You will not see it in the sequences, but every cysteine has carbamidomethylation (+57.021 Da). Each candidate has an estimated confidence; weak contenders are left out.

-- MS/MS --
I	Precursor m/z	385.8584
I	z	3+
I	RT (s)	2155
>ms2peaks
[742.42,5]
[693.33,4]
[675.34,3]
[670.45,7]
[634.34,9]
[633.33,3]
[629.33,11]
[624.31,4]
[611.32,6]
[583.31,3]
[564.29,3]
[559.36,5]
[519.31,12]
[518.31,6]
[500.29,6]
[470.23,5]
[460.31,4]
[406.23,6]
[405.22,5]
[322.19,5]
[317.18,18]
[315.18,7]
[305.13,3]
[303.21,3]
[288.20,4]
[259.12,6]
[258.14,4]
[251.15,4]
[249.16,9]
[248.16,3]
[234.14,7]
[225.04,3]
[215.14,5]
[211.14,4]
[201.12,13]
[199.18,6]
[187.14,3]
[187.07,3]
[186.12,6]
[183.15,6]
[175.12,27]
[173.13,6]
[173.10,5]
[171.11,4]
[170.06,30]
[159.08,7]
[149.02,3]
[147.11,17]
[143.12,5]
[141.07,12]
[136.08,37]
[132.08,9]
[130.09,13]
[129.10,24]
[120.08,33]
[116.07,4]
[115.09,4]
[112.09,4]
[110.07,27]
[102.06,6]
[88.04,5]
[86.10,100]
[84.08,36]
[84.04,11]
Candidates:
  WYLENM(+15.99)KR - high
Mods: oxidation on M6
Formula: C52H78N14O14S
Theoretical neutral mass: 1154.5543 Da
Precursor mass error: -0.8 ppm
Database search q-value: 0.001
Protein match: Putative universal stress protein (G4VIW9)
Residues the ladder does not order: W1-L3, N5-M6
Annotation:
84.04	E-H2O immonium
84.08	K-NH3 immonium
86.10	L/I immonium
102.06	E immonium
112.09	R-NH3 immonium
136.08	Y immonium
175.12	y1
303.21	y2
500.29	y4-CH4SO
564.29	y4
629.33	y5-CH4SO
675.34	y5-H2O
693.33	y5
742.42	y6-CH4SO

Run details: The sample originates from Schistosoma mansoni. Digestion was done with trypsin.